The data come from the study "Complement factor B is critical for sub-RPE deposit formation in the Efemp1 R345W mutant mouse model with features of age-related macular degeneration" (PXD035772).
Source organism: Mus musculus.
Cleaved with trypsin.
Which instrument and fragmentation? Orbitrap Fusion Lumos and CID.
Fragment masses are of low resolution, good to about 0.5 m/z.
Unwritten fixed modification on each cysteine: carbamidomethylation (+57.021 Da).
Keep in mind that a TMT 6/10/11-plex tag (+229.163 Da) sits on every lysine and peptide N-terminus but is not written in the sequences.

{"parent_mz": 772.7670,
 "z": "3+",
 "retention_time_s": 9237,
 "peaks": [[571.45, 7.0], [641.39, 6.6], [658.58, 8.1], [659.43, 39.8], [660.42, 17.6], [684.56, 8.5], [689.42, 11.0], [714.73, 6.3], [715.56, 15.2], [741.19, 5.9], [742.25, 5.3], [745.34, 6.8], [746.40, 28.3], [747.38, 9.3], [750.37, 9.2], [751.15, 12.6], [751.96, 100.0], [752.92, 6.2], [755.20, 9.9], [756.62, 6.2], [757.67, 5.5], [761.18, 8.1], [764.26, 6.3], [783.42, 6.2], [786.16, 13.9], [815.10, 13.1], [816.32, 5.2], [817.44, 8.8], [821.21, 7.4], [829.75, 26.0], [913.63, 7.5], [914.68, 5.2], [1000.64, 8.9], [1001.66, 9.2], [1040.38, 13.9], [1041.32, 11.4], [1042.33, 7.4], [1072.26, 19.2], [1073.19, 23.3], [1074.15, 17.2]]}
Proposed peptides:
* EIVLTQSPALM[Oxidation]AASPGEK (probable)
PTMs: oxidation on M11
Elemental formula: C96[13C]8H176N22[15N]2O32S
Matched intensity: 33%
Taxon: Mus musculus
Fragment assignments:
659.43 → y4
746.40 → y5
571.45 → b3
684.56 → b4
913.63 → b6
1000.64 → b7
750.37 → b12^2
786.16 → b13^2
829.75 → b14^2
660.42 → y4 13C
747.38 → y5 13C
914.68 → b6 13C